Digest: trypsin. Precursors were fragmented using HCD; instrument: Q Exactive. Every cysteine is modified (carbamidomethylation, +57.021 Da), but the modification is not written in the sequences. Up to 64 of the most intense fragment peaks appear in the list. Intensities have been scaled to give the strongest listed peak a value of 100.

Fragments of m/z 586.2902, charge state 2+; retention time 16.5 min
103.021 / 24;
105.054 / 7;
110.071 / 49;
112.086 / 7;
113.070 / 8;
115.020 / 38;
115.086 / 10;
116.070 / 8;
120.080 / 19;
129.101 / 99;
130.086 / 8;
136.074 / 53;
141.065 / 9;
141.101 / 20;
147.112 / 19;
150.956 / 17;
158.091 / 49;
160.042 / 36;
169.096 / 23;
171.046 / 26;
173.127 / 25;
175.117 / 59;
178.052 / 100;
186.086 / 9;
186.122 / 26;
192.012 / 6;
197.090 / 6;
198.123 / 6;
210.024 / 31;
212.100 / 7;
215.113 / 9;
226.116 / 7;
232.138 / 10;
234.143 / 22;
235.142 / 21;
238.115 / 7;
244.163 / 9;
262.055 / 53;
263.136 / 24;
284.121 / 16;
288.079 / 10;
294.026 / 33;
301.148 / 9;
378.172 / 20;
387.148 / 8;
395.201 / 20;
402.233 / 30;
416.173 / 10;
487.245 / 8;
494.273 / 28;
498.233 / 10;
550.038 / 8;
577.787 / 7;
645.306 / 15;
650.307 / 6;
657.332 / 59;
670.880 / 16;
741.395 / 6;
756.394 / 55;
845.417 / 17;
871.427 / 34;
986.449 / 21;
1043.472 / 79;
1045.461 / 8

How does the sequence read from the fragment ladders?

Given a precursor m/z of 586.2902 and a charge of 2+, the neutral mass equals 1170.566 Da.

For the y series, read from the C-terminus and start from water plus a proton (19.018):
y1 175.117: +156.099 = R
y2 232.138: +57.021 = G
y3 395.201: +163.063 = Y
y4 494.273: +99.072 = V
y5 657.332: +163.059 = Y
y6 756.394: +99.062 = V
y7 871.427: +115.033 = D
y8 986.449: +115.022 = D
y9 1043.472: +57.023 = G
Interval from the last y ion to the full peptide (MH+): 128.10 = K

The b series goes from the N-terminus, and its starting value is a proton (1.007):
b2 186.122: +185.115 = a gap that fits G + K (order open)
b3 301.148: +115.026 = D
b4 416.173: +115.025 = D

KGDDVYVYGR matches; calculated mass 1170.567 Da.

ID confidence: 0.99
Ions assigned:
  1043.472 y9
  175.117 y1
  657.332 y5
  756.394 y6
  136.074 immonium Y
  158.091 y1-NH3
  871.427 y7
  494.273 y4
  186.122 b2
  169.096 b2-NH3
  986.449 y8
  378.172 y3-NH3
  395.201 y3
  284.121 b3-NH3
  232.138 y2
  416.173 b4
  288.079 internal GDD
  215.113 y2-NH3
  301.148 b3
  387.148 internal GDDV
  112.086 immonium R-NH3